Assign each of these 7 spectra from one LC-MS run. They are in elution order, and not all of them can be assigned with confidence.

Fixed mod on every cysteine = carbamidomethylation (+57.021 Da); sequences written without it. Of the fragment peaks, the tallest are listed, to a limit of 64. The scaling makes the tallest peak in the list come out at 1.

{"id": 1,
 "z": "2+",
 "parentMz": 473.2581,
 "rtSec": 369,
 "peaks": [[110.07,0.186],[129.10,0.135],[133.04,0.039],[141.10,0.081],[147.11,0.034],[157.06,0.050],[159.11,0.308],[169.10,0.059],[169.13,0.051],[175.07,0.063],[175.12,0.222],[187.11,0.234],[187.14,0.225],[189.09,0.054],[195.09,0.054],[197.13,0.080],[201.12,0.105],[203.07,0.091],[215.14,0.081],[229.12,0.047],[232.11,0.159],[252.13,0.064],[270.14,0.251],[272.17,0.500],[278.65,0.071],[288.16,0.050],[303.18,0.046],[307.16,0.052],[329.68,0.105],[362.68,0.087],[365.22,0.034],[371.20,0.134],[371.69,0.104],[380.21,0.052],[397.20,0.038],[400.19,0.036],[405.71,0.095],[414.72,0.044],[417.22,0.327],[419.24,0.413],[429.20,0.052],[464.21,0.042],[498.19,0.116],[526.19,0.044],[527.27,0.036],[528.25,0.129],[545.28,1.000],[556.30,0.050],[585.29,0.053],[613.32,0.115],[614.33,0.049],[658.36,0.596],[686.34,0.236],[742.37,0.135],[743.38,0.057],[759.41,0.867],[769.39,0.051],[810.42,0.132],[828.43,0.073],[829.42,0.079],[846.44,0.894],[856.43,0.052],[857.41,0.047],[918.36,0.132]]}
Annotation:
| m/z | ion |
|---|---|
| 175.12 | y1 |
| 303.18 | y2 |
| 417.22 | y3 |
| 545.28 | y4 |
| 658.36 | y5 |
| 329.68 | y5²⁺ |
| 759.41 | y6 |
| 380.21 | y6²⁺ |
| 846.44 | y7 |
| 187.11 | b2 |
| 288.16 | b3 |
| 400.19 | y3-NH3 |
| 527.27 | y4-H2O |
| 528.25 | y4-NH3 |
| 371.20 | y6-H2O²⁺ |
| 371.69 | y6-NH3²⁺ |
| 828.43 | y7-H2O |
| 829.42 | y7-NH3 |
| 414.72 | y7-H2O²⁺ |
| 169.10 | b2-H2O |
| 270.14 | b3-H2O |
| 159.11 | a2 |
| 187.14 | internal TL-CO |
| 189.09 | internal ST |
| 197.13 | internal TL-H2O |
| 215.14 | internal TL |
Candidate peptides:
  VSTLQNQR	0.99
PTMs: none
Mass error: -2.4 ppm
Bonds covered: 7 of 7
From protein: Integrin alpha-M (ITGAM, P11215)
Protein positions: 831-838
Likely interfering peptide: SDEGHPFR (2+), giving b2 203.07, y3 419.24, b5 526.19, y4 556.30, y5 613.32

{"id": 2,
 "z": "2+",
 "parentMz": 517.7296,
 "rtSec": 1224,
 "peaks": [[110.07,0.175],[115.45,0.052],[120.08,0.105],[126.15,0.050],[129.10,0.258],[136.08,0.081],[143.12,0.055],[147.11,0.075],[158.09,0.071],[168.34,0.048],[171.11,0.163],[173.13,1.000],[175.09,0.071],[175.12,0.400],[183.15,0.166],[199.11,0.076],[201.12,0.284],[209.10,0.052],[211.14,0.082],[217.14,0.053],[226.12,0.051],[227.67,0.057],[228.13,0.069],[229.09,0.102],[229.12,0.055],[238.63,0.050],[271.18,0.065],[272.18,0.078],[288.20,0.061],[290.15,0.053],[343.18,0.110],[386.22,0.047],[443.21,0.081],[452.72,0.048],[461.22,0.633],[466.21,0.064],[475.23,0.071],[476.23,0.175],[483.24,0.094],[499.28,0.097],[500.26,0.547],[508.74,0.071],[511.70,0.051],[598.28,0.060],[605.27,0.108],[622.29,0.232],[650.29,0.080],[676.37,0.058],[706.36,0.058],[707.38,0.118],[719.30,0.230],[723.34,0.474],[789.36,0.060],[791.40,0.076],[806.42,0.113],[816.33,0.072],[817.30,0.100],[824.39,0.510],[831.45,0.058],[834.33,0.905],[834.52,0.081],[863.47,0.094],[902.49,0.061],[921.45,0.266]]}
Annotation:
| m/z | ion |
|---|---|
| 175.12 | y1 |
| 290.15 | y2 |
| 476.23 | y3 |
| 605.27 | y4 |
| 719.30 | y5 |
| 834.33 | y6 |
| 201.12 | b2 |
| 158.09 | y1-NH3 |
| 816.33 | y6-H2O |
| 817.30 | y6-NH3 |
| 173.13 | a2 |
Candidate peptides:
  SLDNEWDR	0.99
PTMs: none
Mass error: -1.8 ppm
Bonds covered: 6 of 7
From protein: YLP motif-containing protein 1 (YLPM1, P49750)
Protein positions: 1303-1310

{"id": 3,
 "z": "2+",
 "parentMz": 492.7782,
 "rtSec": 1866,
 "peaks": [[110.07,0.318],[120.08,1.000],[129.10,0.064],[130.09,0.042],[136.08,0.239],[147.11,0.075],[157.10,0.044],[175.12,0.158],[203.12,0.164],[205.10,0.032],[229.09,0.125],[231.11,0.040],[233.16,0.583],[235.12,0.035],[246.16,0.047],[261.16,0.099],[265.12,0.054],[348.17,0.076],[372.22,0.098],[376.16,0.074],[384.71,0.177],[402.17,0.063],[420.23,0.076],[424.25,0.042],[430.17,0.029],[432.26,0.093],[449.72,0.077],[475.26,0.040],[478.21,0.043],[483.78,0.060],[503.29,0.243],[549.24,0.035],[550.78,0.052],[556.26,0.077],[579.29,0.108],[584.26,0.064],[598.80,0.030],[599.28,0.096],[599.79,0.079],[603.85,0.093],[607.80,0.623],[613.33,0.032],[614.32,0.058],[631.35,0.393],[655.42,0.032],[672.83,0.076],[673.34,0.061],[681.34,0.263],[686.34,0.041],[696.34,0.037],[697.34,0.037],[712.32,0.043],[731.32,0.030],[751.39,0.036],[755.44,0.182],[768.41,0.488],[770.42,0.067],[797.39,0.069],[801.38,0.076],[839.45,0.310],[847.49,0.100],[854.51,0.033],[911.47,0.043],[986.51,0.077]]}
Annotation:
| m/z | ion |
|---|---|
| 147.11 | y1 |
| 847.49 | y7 |
| 424.25 | y7²⁺ |
| 235.12 | b2 |
| 129.10 | y1-H2O |
| 130.09 | y1-NH3 |
| 483.78 | precursor-H2O²⁺ |
| 110.07 | imm H |
| 120.08 | imm F |
Candidate peptides:
  HPELITFK	0.40
  QKPQAERK	0.20
Different peptides fit this precursor.

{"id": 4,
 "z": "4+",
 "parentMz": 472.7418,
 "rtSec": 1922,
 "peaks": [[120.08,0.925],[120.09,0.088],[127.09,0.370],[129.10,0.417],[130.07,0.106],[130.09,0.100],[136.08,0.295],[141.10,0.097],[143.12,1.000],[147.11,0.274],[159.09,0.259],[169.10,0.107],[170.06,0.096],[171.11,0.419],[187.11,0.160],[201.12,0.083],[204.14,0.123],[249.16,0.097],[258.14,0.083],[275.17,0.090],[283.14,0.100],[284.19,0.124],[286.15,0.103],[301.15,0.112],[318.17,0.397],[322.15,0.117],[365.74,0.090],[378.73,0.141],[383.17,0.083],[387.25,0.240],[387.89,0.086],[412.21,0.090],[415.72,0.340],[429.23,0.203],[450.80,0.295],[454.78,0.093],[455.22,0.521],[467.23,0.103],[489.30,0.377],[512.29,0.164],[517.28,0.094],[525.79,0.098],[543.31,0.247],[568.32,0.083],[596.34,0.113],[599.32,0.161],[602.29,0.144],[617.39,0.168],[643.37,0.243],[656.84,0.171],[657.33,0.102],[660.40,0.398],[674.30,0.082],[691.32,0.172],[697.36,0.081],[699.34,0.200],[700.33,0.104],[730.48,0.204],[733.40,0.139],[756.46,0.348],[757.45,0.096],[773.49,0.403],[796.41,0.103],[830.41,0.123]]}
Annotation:
| m/z | ion |
|---|---|
| 147.11 | y1 |
| 204.14 | y2 |
| 543.31 | y5 |
| 525.79 | y9²⁺ |
| 599.32 | y10²⁺ |
| 656.84 | y11²⁺ |
| 691.32 | b5 |
| 129.10 | y1-H2O |
| 130.09 | y1-NH3 |
| 187.11 | y2-NH3 |
| 429.23 | y4-NH3 |
| 517.28 | y9-NH3²⁺ |
| 674.30 | b5-NH3 |
| 120.08 | imm F |
| 159.09 | imm W |
Candidate peptides:
  KWNFDFQNHKPLEGK	0.90
PTMs: none
Mass error: -2.5 ppm
Bonds covered: 6 of 14
From protein: Cyclin-dependent kinase inhibitor 1B (CDKN1B, P46527)
Protein positions: 59-73

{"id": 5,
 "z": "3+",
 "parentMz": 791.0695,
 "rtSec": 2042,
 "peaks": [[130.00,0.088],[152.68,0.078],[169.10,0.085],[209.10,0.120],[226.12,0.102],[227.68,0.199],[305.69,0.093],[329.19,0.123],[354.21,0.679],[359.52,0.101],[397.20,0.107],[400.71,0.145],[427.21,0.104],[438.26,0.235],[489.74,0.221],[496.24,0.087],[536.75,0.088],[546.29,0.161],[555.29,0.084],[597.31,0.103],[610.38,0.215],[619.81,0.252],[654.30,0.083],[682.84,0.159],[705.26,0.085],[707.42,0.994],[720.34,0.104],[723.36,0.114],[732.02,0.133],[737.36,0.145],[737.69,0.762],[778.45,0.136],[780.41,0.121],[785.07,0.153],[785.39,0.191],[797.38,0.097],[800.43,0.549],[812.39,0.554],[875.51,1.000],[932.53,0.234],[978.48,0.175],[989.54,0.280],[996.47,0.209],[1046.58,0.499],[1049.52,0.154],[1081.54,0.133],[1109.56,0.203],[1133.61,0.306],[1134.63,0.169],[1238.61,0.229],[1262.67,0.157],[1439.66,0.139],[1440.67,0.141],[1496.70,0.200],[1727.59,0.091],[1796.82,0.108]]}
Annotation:
| m/z | ion |
|---|---|
| 329.19 | y3 |
| 610.38 | y6 |
| 305.69 | y6²⁺ |
| 707.42 | y7 |
| 354.21 | y7²⁺ |
| 778.45 | y8 |
| 875.51 | y9 |
| 438.26 | y9²⁺ |
| 932.53 | y10 |
| 989.54 | y11 |
| 1046.58 | y12 |
| 1133.61 | y13 |
| 780.41 | y17²⁺ |
| 597.31 | b6 |
| 812.39 | b9 |
| 996.47 | b11 |
| 1109.56 | b12 |
| 555.29 | b12²⁺ |
| 1238.61 | b13 |
| 619.81 | b13²⁺ |
| 1439.66 | b16 |
| 720.34 | b16²⁺ |
| 1496.70 | b17 |
| 797.38 | b18²⁺ |
| 978.48 | b11-H2O |
| 489.74 | b11-H2O²⁺ |
| 546.29 | b12-H2O²⁺ |
| 682.84 | b15-H2O²⁺ |
| 785.07 | precursor-H2O³⁺ |
| 785.39 | precursor-NH3³⁺ |
| 169.10 | internal PA |
| 226.12 | internal GPA |
| 427.21 | internal PSLE |
| 1440.67 | b16 13C |
Candidate peptides:
  RPSQGAAGSPSLESGGGPAPPALGPR	0.99
PTMs: none
Mass error: -7.3 ppm
Bonds covered: 13 of 25
From protein: Cytokine receptor common subunit beta (CSF2RB, P32927)
Protein positions: 657-682

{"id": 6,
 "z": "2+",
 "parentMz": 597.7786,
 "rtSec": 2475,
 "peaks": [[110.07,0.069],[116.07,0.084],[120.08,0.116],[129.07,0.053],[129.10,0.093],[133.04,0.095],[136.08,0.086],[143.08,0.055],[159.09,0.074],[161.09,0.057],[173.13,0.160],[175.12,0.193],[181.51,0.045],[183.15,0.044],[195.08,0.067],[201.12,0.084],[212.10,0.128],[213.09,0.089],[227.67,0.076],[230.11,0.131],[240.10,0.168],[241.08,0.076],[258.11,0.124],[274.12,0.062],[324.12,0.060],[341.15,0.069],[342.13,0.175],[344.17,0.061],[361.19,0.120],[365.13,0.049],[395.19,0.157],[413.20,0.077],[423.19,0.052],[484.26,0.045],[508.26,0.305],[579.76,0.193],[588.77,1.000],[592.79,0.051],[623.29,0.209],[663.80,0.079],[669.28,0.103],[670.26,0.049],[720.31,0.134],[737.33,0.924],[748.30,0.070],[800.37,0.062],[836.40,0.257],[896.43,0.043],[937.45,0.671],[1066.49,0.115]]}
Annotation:
| m/z | ion |
|---|---|
| 175.12 | y1 |
| 361.19 | y2 |
| 508.26 | y3 |
| 623.29 | y4 |
| 737.33 | y5 |
| 836.40 | y6 |
| 937.45 | y7 |
| 1066.49 | y8 |
| 258.11 | b2 |
| 344.17 | y2-NH3 |
| 720.31 | y5-NH3 |
| 240.10 | b2-H2O |
| 241.08 | b2-NH3 |
| 341.15 | b3-H2O |
| 342.13 | b3-NH3 |
| 669.28 | b6-H2O |
| 670.26 | b6-NH3 |
| 230.11 | a2 |
| 588.77 | precursor-H2O²⁺ |
| 173.13 | internal TV-CO |
| 201.12 | internal TV |
| 120.08 | imm F |
| 159.09 | imm W |
Candidate peptides:
  QETVNDFWR	0.99
PTMs: none
Mass error: -3.3 ppm
Bonds covered: 8 of 8
From protein: Receptor-type tyrosine-protein phosphatase epsilon (PTPRE, P23469)
Protein positions: 212-220

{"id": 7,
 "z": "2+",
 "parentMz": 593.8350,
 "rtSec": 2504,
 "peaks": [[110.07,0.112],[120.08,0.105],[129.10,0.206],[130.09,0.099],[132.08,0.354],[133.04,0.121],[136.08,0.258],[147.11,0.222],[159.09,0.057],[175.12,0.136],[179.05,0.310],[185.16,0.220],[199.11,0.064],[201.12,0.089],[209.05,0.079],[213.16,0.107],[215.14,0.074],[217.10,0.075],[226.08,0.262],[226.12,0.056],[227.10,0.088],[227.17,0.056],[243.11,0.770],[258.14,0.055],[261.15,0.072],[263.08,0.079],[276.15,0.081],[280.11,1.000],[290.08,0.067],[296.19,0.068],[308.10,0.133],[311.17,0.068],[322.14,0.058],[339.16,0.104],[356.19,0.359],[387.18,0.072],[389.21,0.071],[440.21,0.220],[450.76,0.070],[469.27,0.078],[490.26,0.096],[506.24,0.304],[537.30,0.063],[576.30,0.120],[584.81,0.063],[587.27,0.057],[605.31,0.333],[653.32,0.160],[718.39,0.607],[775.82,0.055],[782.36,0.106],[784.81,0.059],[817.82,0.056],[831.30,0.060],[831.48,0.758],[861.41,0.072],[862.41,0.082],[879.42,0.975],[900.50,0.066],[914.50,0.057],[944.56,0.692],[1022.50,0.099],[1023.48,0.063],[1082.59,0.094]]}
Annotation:
| m/z | ion |
|---|---|
| 147.11 | y1 |
| 276.15 | y2 |
| 506.24 | y4 |
| 605.31 | y5 |
| 718.39 | y6 |
| 831.48 | y7 |
| 944.56 | y8 |
| 243.11 | b2 |
| 356.19 | b3 |
| 469.27 | b4 |
| 129.10 | y1-H2O |
| 130.09 | y1-NH3 |
| 258.14 | y2-H2O |
| 387.18 | y3-H2O |
| 226.08 | b2-NH3 |
| 339.16 | b3-NH3 |
| 185.16 | internal LV-CO |
| 201.12 | internal VT |
| 213.16 | internal LV |
| 227.17 | internal LL |
Candidate peptides:
  NQLLLVTEEK	0.99
PTMs: none
Mass error: -4.3 ppm
Bonds covered: 7 of 9
From protein: MORC family CW-type zinc finger protein 3 (MORC3, Q14149)
Protein positions: 701-710

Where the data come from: Sample origin: Homo sapiens. Proteolysis was carried out with trypsin. Spectra were recorded on Orbitrap Exploris 480 using HCD fragmentation.